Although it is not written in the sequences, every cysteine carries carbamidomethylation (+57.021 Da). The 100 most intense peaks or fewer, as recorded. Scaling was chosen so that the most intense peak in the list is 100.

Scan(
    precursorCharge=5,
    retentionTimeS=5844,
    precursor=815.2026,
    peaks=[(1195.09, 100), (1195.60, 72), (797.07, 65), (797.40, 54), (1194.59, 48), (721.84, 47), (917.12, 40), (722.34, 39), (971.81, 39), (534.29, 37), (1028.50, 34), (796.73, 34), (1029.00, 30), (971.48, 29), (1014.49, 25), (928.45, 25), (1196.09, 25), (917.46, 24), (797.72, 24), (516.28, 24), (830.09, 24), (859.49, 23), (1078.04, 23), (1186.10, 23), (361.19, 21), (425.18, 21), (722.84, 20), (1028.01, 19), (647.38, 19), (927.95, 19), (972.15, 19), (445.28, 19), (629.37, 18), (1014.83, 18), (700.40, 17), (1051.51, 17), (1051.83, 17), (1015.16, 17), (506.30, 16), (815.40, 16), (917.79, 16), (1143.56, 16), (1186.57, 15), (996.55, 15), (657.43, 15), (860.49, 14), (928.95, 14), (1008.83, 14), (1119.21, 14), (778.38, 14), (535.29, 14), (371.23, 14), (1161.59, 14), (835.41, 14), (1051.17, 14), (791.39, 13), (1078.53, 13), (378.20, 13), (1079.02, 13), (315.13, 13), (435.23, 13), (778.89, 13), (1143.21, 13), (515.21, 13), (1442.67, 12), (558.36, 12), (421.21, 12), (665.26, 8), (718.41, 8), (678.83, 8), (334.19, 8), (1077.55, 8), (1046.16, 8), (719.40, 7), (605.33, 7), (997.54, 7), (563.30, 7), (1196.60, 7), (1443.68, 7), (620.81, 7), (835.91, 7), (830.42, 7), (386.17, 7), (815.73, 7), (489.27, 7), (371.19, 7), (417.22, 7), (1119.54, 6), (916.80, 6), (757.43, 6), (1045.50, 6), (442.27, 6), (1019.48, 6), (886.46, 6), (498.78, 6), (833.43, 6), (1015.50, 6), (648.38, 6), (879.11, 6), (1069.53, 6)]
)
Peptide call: LYTGVLAGEQEYNFVPHVTVGQNLSDDEHSDVLGQLK
Reliability: confident, 99%
Other contenders: none
Formula: C180H275N47O61
Calculated mass: 4070.9862 Da
Precursor error: -2.3 ppm
Share of listed intensity explained: 65%
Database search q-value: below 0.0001
From protein: Putative phosphoesterase YjcG (yjcG, O31629)
Protein positions: 99-135
Organism: Bacillus subtilis
Neutral mass: 4070.977 Da
Peak labels:
315.13,int(GEQ)
334.19,int(VPH)
361.19,int(NFV)
371.19,int(LAGE)
371.23,y3-NH3
378.20,b3
386.17,int(AGEQ)
417.22,b4-H2O
421.21,int(YTGV)
425.18,int(YNF)
435.23,b4
445.28,y4
498.78,y9^2
506.30,a5
516.28,b5-H2O
534.29,b5
535.29,b5 iso1
558.36,y5
563.30,y10^2
620.81,y11^2
629.37,b6-H2O
647.38,b6
648.38,b6 iso1
657.43,y6
700.40,b7-H2O
718.41,b7
721.84,y13^2
722.34,y13^2 iso1
722.84,y13^2 iso2
757.43,b8-H2O
778.38,y14^2
778.89,y14^2 iso1
796.73,y22^3
797.07,y22^3 iso1
797.40,y22^3 iso2
835.41,y15^2
835.91,y15^2 iso1
859.49,y8
860.49,y8 iso1
886.46,b9-H2O
916.80,y25^3
927.95,y17^2
928.45,y17^2 iso1
928.95,y17^2 iso2
996.55,y9
997.54,y9 iso1
1019.48,y19-NH3^2
1028.01,y19^2
1028.50,y19^2 iso1
1029.00,y19^2 iso2
1077.55,y20^2
1143.56,b11-H2O
1161.59,b11
1194.59,y22^2
1195.09,y22^2 iso1
1195.60,y22^2 iso2
1442.67,y13
1443.68,y13 iso1

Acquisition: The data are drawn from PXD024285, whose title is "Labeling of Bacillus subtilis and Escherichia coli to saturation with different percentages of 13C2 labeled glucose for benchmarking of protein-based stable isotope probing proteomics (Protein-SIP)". Species in the dataset: Escherichia coli and Bacillus subtilis subsp. subtilis 6051-HGW. Experimental condition: strain: ATCC 6051; material: cells; medium: Bacillus minimal medium with glucose; treatment: glucose-2-13C labeling; dose: 0% 13C2 glucose (natural abundance). Proteins were cut into peptides with trypsin. The mass spectrometer used was Q Exactive Plus, with HCD as the fragmentation method.